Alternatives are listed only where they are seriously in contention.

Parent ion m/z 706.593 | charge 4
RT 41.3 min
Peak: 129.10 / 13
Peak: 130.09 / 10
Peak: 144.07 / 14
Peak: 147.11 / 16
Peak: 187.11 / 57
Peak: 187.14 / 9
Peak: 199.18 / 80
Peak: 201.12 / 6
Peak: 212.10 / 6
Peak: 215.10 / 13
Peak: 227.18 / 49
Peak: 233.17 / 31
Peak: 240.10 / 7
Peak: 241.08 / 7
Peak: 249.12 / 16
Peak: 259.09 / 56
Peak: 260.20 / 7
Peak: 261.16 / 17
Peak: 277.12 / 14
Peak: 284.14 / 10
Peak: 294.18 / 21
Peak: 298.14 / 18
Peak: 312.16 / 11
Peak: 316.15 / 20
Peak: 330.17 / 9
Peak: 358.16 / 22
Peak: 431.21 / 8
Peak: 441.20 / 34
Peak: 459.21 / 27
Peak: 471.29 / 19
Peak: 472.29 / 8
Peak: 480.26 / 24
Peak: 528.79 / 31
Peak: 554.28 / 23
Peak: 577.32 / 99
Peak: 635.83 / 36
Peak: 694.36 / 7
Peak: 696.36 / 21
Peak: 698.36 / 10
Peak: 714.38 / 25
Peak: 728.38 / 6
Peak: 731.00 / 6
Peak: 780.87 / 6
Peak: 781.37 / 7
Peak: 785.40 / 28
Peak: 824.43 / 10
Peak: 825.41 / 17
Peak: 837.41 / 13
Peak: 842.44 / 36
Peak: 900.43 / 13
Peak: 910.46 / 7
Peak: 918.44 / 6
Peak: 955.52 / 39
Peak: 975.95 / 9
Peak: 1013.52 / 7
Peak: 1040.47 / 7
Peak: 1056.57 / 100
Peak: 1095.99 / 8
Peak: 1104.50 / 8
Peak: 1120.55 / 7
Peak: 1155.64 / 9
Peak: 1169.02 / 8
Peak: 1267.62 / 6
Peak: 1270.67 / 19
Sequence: IIIFEQEN[+0.9840]FQGHSHELN[+0.9840]GPC[+57.0215]PNLK
Probability: 90%
Close rivals: IIIFEQENFQ[+0.9840]GHSHELN[+0.9840]GPC[+57.0215]PNLK (5%)
These differ only in where the modification sits.
Calculated mass: 2822.3334 Da; Intensity explained: 26%; Backbone bonds with an ion: 14 of 23; Protein: Beta-crystallin B2 (CRYBB2, P43320); Taxon: Homo sapiens; Neutral mass: 2822.343 Da; Residues the ladder does not order: I3-F4, F9-Q10, G11-E15, P19-C20, P21-N22
Identified fragments (first sequence):
129.10 y1-H2O
130.09 y1-NH3
147.11 y1
199.18 a2
227.18 b2
260.20 y2
358.16 int ELN[+0.9840]
471.29 y4
728.38 y6
780.87 y14^2
781.37 y14^2 isotope
785.40 y7
900.43 y8
918.44 y16^2
975.95 y17^2
1013.52 y9
1040.47 y18^2
1095.99 y19-NH3^2
1104.50 y19^2
1169.02 y20^2

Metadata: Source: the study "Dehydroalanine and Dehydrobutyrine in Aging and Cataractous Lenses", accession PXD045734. Sample from Homo sapiens. Sample details: material: lens fiber cells; extract: urea-insoluble fraction; lens region: inner nucleus. Digest: trypsin. Fragmentation was carried out by HCD, with Q Exactive as the instrument.